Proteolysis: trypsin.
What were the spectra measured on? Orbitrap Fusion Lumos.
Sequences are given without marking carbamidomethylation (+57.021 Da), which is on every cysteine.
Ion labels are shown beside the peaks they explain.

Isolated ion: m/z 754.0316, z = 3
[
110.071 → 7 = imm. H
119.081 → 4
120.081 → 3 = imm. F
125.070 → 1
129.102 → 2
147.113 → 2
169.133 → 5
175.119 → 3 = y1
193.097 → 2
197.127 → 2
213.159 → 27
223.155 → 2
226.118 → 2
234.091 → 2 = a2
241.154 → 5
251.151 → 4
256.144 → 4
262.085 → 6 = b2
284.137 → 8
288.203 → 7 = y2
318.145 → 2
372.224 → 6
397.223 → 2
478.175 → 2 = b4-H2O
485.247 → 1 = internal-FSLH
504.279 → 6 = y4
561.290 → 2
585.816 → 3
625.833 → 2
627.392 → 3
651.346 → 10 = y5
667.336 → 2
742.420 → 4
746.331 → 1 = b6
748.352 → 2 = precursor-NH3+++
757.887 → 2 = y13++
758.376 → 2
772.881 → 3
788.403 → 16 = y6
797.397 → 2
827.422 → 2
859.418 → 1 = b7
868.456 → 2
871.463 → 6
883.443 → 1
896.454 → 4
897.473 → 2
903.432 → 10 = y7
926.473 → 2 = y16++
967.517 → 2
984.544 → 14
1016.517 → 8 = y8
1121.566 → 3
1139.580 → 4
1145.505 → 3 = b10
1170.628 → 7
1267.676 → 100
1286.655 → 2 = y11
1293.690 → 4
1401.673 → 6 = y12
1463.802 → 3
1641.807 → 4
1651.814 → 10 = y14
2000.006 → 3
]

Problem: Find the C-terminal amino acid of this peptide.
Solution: R, arginine.

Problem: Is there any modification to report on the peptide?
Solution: No modifications to list.

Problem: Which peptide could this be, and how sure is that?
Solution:
* TCFSLHLDGNVLDHFSELR	99%

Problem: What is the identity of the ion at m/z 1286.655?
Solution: The ion observed at m/z 1286.655 is y11. It represents the last 11 residues (GNVLDHFSELR), charge 1+.

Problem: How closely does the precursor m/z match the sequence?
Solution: That is an error of -0.6 ppm, since the calculated m/z is 754.0320.

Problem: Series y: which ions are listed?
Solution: y1, y2, y4, y5, y6, y7, y8, y11, y12, y13, y14 and y16.